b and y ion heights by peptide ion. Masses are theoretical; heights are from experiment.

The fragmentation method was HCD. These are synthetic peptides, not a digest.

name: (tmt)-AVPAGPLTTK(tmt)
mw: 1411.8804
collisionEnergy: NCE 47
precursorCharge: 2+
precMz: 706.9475
peakList:
  - {mz: 301.2073, intensity: 100, ion: "b1"}
  - {mz: 376.2757, intensity: 12, ion: "y1"}
  - {mz: 400.2757, intensity: 25, ion: "b2"}
  - {mz: 477.3234, intensity: 9, ion: "y2"}
  - {mz: 497.3285, intensity: 1, ion: "b3"}
  - {mz: 568.3656, intensity: 2, ion: "b4"}
  - {mz: 578.3711, intensity: 9, ion: "y3"}
  - {mz: 625.3871, intensity: 3, ion: "b5"}
  - {mz: 691.4551, intensity: 1, ion: "y4"}
  - {mz: 788.5079, intensity: 2, ion: "y5"}
  - {mz: 845.5294, intensity: 2, ion: "y6"}
  - {mz: 916.5665, intensity: 1, ion: "y7"}
  - {mz: 1013.6193, intensity: 2, ion: "y8"}

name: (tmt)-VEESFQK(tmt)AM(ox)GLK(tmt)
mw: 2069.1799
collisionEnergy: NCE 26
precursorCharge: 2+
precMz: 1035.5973
peakList:
  - {mz: 329.2386, intensity: 40, ion: "b1"}
  - {mz: 376.2757, intensity: 100, ion: "y1"}
  - {mz: 458.2812, intensity: 28, ion: "b2"}
  - {mz: 546.3813, intensity: 43, ion: "y3"}
  - {mz: 587.3238, intensity: 47, ion: "b3"}
  - {mz: 674.3558, intensity: 20, ion: "b4"}
  - {mz: 693.4167, intensity: 24, ion: "y4"}
  - {mz: 742.4390, intensity: 45, ion: "y9^2+"}
  - {mz: 764.4538, intensity: 33, ion: "y5"}
  - {mz: 806.9603, intensity: 42, ion: "y10^2+"}
  - {mz: 821.4243, intensity: 19, ion: "b5"}
  - {mz: 847.9630, intensity: 36, ion: "b11^2+"}
  - {mz: 871.4816, intensity: 24, ion: "y11^2+"}
  - {mz: 949.4828, intensity: 46, ion: "b6"}
  - {mz: 1121.7117, intensity: 23, ion: "y6"}
  - {mz: 1306.7407, intensity: 36, ion: "b7"}
  - {mz: 1377.7778, intensity: 31, ion: "b8"}
  - {mz: 1483.8707, intensity: 14, ion: "y9"}
  - {mz: 1524.8132, intensity: 19, ion: "b9"}
  - {mz: 1694.9188, intensity: 22, ion: "b11"}

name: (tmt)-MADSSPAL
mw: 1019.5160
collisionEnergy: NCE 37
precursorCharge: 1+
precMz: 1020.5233
peakList:
  - {mz: 203.1390, intensity: 2, ion: "y2"}
  - {mz: 300.1918, intensity: 9, ion: "y3"}
  - {mz: 361.2107, intensity: 43, ion: "b1"}
  - {mz: 387.2238, intensity: 2, ion: "y4"}
  - {mz: 432.2478, intensity: 22, ion: "b2"}
  - {mz: 547.2748, intensity: 100, ion: "b3"}
  - {mz: 634.3068, intensity: 38, ion: "b4"}
  - {mz: 721.3388, intensity: 23, ion: "b5"}
  - {mz: 818.3915, intensity: 2, ion: "b6"}
  - {mz: 889.4287, intensity: 3, ion: "b7"}

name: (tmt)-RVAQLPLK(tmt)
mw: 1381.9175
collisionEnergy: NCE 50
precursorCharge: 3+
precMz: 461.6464
peakList:
  - {mz: 193.6393, intensity: 53, ion: "b1^2+"}
  - {mz: 243.1735, intensity: 9, ion: "b2^2+"}
  - {mz: 278.6920, intensity: 19, ion: "b3^2+"}
  - {mz: 293.7099, intensity: 2, ion: "y3^2+"}
  - {mz: 342.7213, intensity: 35, ion: "b4^2+"}
  - {mz: 376.2757, intensity: 100, ion: "y1"}
  - {mz: 386.2713, intensity: 40, ion: "b1"}
  - {mz: 399.2634, intensity: 5, ion: "b5^2+"}
  - {mz: 447.7898, intensity: 3, ion: "b6^2+"}
  - {mz: 485.3397, intensity: 12, ion: "b2"}
  - {mz: 489.3598, intensity: 65, ion: "y2"}
  - {mz: 556.3768, intensity: 72, ion: "b3"}
  - {mz: 586.4125, intensity: 32, ion: "y3"}
  - {mz: 684.4354, intensity: 39, ion: "b4"}
  - {mz: 699.4966, intensity: 2, ion: "y4"}
  - {mz: 797.5195, intensity: 3, ion: "b5"}

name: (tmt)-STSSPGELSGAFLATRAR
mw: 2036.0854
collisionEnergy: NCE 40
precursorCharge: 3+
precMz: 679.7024
peakList:
  - {mz: 175.1190, intensity: 80, ion: "y1"}
  - {mz: 246.1561, intensity: 13, ion: "y2"}
  - {mz: 317.2022, intensity: 20, ion: "b1"}
  - {mz: 344.2166, intensity: 3, ion: "y6^2+"}
  - {mz: 402.2572, intensity: 6, ion: "y3"}
  - {mz: 417.7509, intensity: 9, ion: "y7^2+"}
  - {mz: 418.2499, intensity: 26, ion: "b2"}
  - {mz: 453.2694, intensity: 2, ion: "y8^2+"}
  - {mz: 481.7802, intensity: 6, ion: "y9^2+"}
  - {mz: 503.3049, intensity: 6, ion: "y4"}
  - {mz: 505.2820, intensity: 27, ion: "b3"}
  - {mz: 525.2961, intensity: 16, ion: "y10^2+"}
  - {mz: 581.8382, intensity: 19, ion: "y11^2+"}
  - {mz: 592.3140, intensity: 100, ion: "b4"}
  - {mz: 646.3595, intensity: 4, ion: "y12^2+"}
  - {mz: 674.8702, intensity: 5, ion: "y13^2+"}
  - {mz: 687.4260, intensity: 13, ion: "y6"}
  - {mz: 689.3668, intensity: 2, ion: "b5"}
  - {mz: 723.3966, intensity: 24, ion: "y14^2+"}
  - {mz: 746.3882, intensity: 52, ion: "b6"}
  - {mz: 766.9126, intensity: 9, ion: "y15^2+"}
  - {mz: 810.4286, intensity: 13, ion: "y16^2+"}
  - {mz: 834.4944, intensity: 13, ion: "y7"}
  - {mz: 860.9525, intensity: 15, ion: "y17^2+"}
  - {mz: 875.4308, intensity: 95, ion: "b7"}
  - {mz: 896.4756, intensity: 9, ion: "b16^2+"}
  - {mz: 931.9941, intensity: 19, ion: "b17^2+"}
  - {mz: 962.5530, intensity: 12, ion: "y9"}
  - {mz: 988.5148, intensity: 10, ion: "b8"}
  - {mz: 1049.5851, intensity: 17, ion: "y10"}
  - {mz: 1075.5469, intensity: 6, ion: "b9"}
  - {mz: 1132.5684, intensity: 7, ion: "b10"}
  - {mz: 1162.6691, intensity: 6, ion: "y11"}

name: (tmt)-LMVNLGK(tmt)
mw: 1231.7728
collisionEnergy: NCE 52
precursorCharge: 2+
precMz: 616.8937
peakList:
  - {mz: 343.2543, intensity: 100, ion: "b1"}
  - {mz: 376.2757, intensity: 12, ion: "y1"}
  - {mz: 433.2972, intensity: 18, ion: "y2"}
  - {mz: 474.2948, intensity: 52, ion: "b2"}
  - {mz: 546.3813, intensity: 8, ion: "y3"}
  - {mz: 573.3632, intensity: 13, ion: "b3"}
  - {mz: 660.4242, intensity: 6, ion: "y4"}
  - {mz: 687.4061, intensity: 10, ion: "b4"}

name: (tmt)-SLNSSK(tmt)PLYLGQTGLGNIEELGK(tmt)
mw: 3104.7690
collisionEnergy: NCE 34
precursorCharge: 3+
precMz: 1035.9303
peakList:
  - {mz: 317.2022, intensity: 21, ion: "b1"}
  - {mz: 376.2757, intensity: 31, ion: "y1"}
  - {mz: 430.2863, intensity: 15, ion: "b2"}
  - {mz: 433.2972, intensity: 79, ion: "y2"}
  - {mz: 538.3292, intensity: 71, ion: "b6^2+"}
  - {mz: 544.3292, intensity: 14, ion: "b3"}
  - {mz: 546.3813, intensity: 53, ion: "y3"}
  - {mz: 586.8556, intensity: 6, ion: "b7^2+"}
  - {mz: 631.3613, intensity: 9, ion: "b4"}
  - {mz: 643.3976, intensity: 65, ion: "b8^2+"}
  - {mz: 675.4238, intensity: 46, ion: "y4"}
  - {mz: 680.3877, intensity: 4, ion: "y11^2+"}
  - {mz: 718.3933, intensity: 9, ion: "b5"}
  - {mz: 724.9293, intensity: 100, ion: "b9^2+"}
  - {mz: 744.4170, intensity: 2, ion: "y12^2+"}
  - {mz: 781.4713, intensity: 72, ion: "b10^2+"}
  - {mz: 804.4664, intensity: 72, ion: "y5"}
  - {mz: 809.9821, intensity: 34, ion: "b11^2+"}
  - {mz: 829.4697, intensity: 2, ion: "y14^2+"}
  - {mz: 874.0114, intensity: 61, ion: "b12^2+"}
  - {mz: 917.5505, intensity: 25, ion: "y6"}
  - {mz: 924.5352, intensity: 38, ion: "b13^2+"}
  - {mz: 953.0460, intensity: 53, ion: "b14^2+"}
  - {mz: 1009.5880, intensity: 39, ion: "b15^2+"}
  - {mz: 1031.5934, intensity: 18, ion: "y7"}
  - {mz: 1038.0988, intensity: 20, ion: "b16^2+"}
  - {mz: 1075.6511, intensity: 31, ion: "b6"}
  - {mz: 1088.6149, intensity: 59, ion: "y8"}
  - {mz: 1095.1201, intensity: 35, ion: "b17^2+"}
  - {mz: 1151.6622, intensity: 13, ion: "b18^2+"}
  - {mz: 1194.6987, intensity: 2, ion: "y18^2+"}
  - {mz: 1201.6990, intensity: 10, ion: "y9"}
  - {mz: 1216.1835, intensity: 12, ion: "b19^2+"}
  - {mz: 1238.2148, intensity: 4, ion: "y19^2+"}
  - {mz: 1258.7205, intensity: 37, ion: "y10"}
  - {mz: 1280.7048, intensity: 9, ion: "b20^2+"}
  - {mz: 1281.7308, intensity: 8, ion: "y20^2+"}
  - {mz: 1285.7880, intensity: 9, ion: "b8"}
  - {mz: 1337.2468, intensity: 4, ion: "b21^2+"}
  - {mz: 1338.7523, intensity: 4, ion: "y21^2+"}
  - {mz: 1359.7681, intensity: 19, ion: "y11"}
  - {mz: 1365.7576, intensity: 2, ion: "b22^2+"}
  - {mz: 1395.2943, intensity: 2, ion: "y22^2+"}
  - {mz: 1448.8513, intensity: 8, ion: "b9"}
  - {mz: 1487.8267, intensity: 4, ion: "y12"}
  - {mz: 1544.8481, intensity: 20, ion: "y13"}
  - {mz: 1561.9354, intensity: 5, ion: "b10"}
  - {mz: 1618.9569, intensity: 3, ion: "b11"}
  - {mz: 1657.9323, intensity: 6, ion: "y14"}
  - {mz: 1747.0154, intensity: 2, ion: "b12"}

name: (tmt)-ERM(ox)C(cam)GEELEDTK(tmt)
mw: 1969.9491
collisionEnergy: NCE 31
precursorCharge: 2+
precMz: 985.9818
peakList:
  - {mz: 359.2128, intensity: 2, ion: "b1"}
  - {mz: 376.2757, intensity: 11, ion: "y1"}
  - {mz: 477.3234, intensity: 100, ion: "y2"}
  - {mz: 515.3139, intensity: 6, ion: "b2"}
  - {mz: 592.3503, intensity: 16, ion: "y3"}
  - {mz: 721.3929, intensity: 6, ion: "y4"}
  - {mz: 747.8237, intensity: 11, ion: "b10^2+"}
  - {mz: 806.8790, intensity: 9, ion: "y11^2+"}
  - {mz: 834.4770, intensity: 10, ion: "y5"}
  - {mz: 963.5196, intensity: 9, ion: "y6"}
  - {mz: 1008.4440, intensity: 5, ion: "b6"}
  - {mz: 1092.5623, intensity: 2, ion: "y7"}
  - {mz: 1137.4866, intensity: 5, ion: "b7"}
  - {mz: 1149.5836, intensity: 4, ion: "y8"}
  - {mz: 1309.6143, intensity: 3, ion: "y9"}
  - {mz: 1379.6133, intensity: 6, ion: "b9"}
  - {mz: 1494.6403, intensity: 30, ion: "b10"}
  - {mz: 1595.6879, intensity: 2, ion: "b11"}

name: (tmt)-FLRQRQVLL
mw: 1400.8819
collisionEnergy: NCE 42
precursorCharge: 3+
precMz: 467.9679
peakList:
  - {mz: 132.1019, intensity: 26, ion: "y1"}
  - {mz: 245.1860, intensity: 9, ion: "y2"}
  - {mz: 323.7155, intensity: 19, ion: "b3^2+"}
  - {mz: 377.2386, intensity: 90, ion: "b1"}
  - {mz: 387.7448, intensity: 12, ion: "b4^2+"}
  - {mz: 456.7905, intensity: 9, ion: "y7^2+"}
  - {mz: 465.7954, intensity: 100, ion: "b5^2+"}
  - {mz: 490.3227, intensity: 21, ion: "b2"}
  - {mz: 529.8246, intensity: 6, ion: "b6^2+"}
  - {mz: 579.3589, intensity: 4, ion: "b7^2+"}
  - {mz: 628.4141, intensity: 4, ion: "y5"}
  - {mz: 646.4238, intensity: 4, ion: "b3"}
  - {mz: 756.4727, intensity: 6, ion: "y6"}
  - {mz: 774.4824, intensity: 5, ion: "b4"}